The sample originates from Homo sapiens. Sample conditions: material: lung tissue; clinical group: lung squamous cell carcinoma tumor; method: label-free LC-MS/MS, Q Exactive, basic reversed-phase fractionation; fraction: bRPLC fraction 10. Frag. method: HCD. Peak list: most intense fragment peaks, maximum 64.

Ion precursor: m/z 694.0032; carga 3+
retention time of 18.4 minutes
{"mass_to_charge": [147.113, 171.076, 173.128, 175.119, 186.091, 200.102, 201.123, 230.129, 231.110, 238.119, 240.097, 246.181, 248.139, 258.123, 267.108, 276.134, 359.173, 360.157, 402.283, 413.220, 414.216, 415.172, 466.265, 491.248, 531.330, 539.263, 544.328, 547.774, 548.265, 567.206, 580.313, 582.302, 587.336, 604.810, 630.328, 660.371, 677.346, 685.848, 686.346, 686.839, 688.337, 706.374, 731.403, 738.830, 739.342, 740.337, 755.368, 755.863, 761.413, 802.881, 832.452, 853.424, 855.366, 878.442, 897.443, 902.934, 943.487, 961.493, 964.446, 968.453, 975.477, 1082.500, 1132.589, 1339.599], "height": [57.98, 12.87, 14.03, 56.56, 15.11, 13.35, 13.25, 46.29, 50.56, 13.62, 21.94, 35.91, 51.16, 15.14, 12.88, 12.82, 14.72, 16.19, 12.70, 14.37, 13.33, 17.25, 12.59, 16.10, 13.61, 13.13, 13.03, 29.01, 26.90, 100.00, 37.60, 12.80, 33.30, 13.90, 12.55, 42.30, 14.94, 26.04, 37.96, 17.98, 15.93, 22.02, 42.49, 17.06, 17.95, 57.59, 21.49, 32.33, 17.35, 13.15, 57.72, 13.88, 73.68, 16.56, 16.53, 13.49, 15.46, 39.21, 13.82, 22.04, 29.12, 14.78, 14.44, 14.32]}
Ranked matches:
  QFTVKHEQNIDC(cam)GGGYVK - firm, 99%
Calculated monoisotopic mass: 2078.9844 Da | Error: +1.6 ppm | Explained intensity: 36% | From protein: Calreticulin (CALR, P27797) | Protein positions: 94-111 | Protein's organism: Homo sapiens
Assignments:
ion	m/z
y1	147.113
y2	246.181
a2	248.139
b2-H2O	258.123
b2	276.134
b3-H2O	359.173
b3-NH3	360.157
y4	466.265
b8-NH3++	491.248
b9-H2O++	547.774
b9-NH3++	548.265
y6	580.313
b10-NH3++	604.810
y13++	738.830
y7	740.337
y14++	802.881
b7-NH3	853.424
y8	855.366
y16++	902.934
y9	968.453
y10	1082.500
y12	1339.599